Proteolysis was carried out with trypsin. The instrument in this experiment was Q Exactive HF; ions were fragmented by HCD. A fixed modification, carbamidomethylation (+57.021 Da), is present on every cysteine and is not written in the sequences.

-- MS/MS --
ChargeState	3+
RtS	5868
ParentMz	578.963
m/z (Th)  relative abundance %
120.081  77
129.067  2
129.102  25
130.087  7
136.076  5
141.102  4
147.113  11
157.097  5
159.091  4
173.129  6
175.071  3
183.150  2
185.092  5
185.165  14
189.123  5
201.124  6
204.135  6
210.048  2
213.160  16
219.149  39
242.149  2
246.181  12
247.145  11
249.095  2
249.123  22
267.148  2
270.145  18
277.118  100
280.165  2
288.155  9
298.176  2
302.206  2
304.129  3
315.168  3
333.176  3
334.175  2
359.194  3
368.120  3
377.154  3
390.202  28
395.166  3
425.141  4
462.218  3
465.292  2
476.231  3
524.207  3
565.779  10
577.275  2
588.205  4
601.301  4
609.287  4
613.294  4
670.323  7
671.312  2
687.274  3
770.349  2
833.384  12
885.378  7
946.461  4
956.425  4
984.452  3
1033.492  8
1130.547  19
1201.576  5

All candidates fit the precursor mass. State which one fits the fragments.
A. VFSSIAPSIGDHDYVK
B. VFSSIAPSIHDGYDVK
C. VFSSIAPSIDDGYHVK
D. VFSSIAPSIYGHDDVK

D, i.e. VFSSIAPSIYGHDDVK. b and y ions matched: 11 for A, 11 for B, 11 for C and 14 for D.

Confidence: 99%
What each peak is: {"y1": 147.113, "y2": 246.181, "y4": 476.231, "y5": 613.294, "y6": 670.323, "y7": 833.384, "y8": 946.461, "y9": 1033.492, "y10": 1130.547, "y10++": 565.779, "y11": 1201.576, "y11++": 601.301, "b2": 247.145, "b3": 334.175, "y1-H2O": 129.102, "y1-NH3": 130.087, "a2": 219.149, "int(PS-CO)": 157.097, "int(SI-CO)": 173.129, "int(SS)": 175.071, "int(PS)": 185.092, "int(SI)": 201.124, "int(SSI-H2O)": 270.145, "int(PSI-H2O)": 280.165, "int(SSI)": 288.155, "int(PSI)": 298.176, "int(SSIA)": 359.194, "int(HDD)": 368.120, "int(GHDD)": 425.141, "imm. F": 120.081, "imm. Y": 136.076}